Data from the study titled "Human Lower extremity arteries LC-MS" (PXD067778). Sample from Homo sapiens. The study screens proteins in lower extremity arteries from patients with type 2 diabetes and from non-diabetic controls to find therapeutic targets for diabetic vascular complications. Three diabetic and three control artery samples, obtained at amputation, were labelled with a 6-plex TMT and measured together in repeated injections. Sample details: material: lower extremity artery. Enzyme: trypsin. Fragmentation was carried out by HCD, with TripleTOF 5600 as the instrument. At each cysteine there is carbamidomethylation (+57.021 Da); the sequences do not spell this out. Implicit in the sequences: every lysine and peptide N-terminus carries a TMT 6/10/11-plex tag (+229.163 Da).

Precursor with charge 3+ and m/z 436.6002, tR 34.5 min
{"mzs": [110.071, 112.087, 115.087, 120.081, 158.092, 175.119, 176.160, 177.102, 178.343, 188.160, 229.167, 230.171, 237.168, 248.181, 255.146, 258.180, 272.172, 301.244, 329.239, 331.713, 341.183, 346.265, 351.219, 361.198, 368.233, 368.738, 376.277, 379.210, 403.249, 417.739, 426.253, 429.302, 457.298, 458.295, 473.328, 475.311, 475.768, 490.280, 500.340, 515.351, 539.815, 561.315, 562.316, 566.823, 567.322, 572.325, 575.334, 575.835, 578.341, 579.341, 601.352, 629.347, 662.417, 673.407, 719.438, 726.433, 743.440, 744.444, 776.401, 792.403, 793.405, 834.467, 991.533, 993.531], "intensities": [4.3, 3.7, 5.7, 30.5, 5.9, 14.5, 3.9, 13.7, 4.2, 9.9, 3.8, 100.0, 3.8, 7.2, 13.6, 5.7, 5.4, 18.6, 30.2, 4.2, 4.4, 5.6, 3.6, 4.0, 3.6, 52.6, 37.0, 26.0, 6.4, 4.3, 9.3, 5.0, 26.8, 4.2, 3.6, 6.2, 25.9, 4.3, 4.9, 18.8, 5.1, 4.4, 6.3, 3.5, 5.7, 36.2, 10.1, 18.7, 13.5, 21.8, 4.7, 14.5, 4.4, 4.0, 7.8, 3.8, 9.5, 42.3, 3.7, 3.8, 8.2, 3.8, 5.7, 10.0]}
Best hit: VQN[Deamidated]GFRK, confident, 99%
Modifications: deamidation on N3
Calculated monoisotopic mass: 1306.7763 Da
Precursor mass error: +1.9 ppm
Intensity explained: 54%
Cleavages seen: 5 of 6
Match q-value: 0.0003
Source protein: Collagen alpha-1(XVIII) chain (COL18A1, P39060)
Order not shown by the fragments: F5-R6
Fragment ions:
m/z 112.087: imm R-NH3
m/z 120.081: imm F
m/z 230.171: intact tag
m/z 258.180: y2-NH3^2+
m/z 301.244: a1
m/z 329.239: b1
m/z 331.713: y3-NH3^2+
m/z 361.198: int. GFR
m/z 368.738: y4^2+
m/z 376.277: y1
m/z 417.739: y5-NH3^2+
m/z 426.253: y5^2+
m/z 429.302: a2
m/z 457.298: b2
m/z 490.280: y6^2+
m/z 515.351: y2-NH3
m/z 572.325: b3
m/z 601.352: a4
m/z 629.347: b4
m/z 662.417: y3-NH3
m/z 719.438: y4-NH3
m/z 834.467: y5-NH3